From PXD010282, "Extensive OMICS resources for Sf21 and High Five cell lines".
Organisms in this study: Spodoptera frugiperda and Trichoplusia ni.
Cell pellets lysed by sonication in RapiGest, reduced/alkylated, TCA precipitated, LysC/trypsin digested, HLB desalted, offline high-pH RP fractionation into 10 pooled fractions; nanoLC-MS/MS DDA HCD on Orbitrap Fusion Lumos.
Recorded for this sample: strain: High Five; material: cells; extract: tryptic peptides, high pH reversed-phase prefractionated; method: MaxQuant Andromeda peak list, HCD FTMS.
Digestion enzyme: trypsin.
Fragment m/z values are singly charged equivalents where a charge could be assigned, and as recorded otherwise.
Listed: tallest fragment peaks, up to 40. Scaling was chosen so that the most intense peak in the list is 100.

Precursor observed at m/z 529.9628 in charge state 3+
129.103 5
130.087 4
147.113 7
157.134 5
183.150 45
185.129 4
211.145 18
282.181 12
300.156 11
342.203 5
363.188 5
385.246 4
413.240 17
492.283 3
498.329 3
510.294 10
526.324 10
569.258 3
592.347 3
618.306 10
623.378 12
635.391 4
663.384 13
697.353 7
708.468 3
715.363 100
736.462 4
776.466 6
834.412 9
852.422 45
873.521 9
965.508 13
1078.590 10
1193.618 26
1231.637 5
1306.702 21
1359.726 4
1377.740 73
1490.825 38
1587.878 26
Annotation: 147.113 -> y1, 363.188 -> y3, 618.306 -> y6, 715.363 -> y7, 852.422 -> y8, 965.508 -> y9, 1078.590 -> y10, 1193.618 -> y11, 1306.702 -> y12, 1377.740 -> y13, 1490.825 -> y14, 211.145 -> b2, 282.181 -> b3, 510.294 -> b5, 623.378 -> b6, 736.462 -> b7, 873.521 -> b8, 129.103 -> y1-H2O, 130.087 -> y1-NH3, 697.353 -> y7-H2O, 834.412 -> y8-H2O, 1359.726 -> y13-H2O, 492.283 -> b5-H2O, 183.150 -> a2, 708.468 -> a7, 1587.878 -> precursor, 157.134 -> int. LA-CO, 185.129 -> int. LA, 300.156 -> int. AID, 342.203 -> int. IDL, 413.240 -> int. LAID, 569.258 -> int. PSPASE
Possible sequences:
1. PLAIDLLHPSPASEK, 99%
Cleavages seen: 11 of 14; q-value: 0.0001; Source protein: 40S ribosomal protein S27 (LOC118278112, Q962Q3); Protein's organism: Spodoptera frugiperda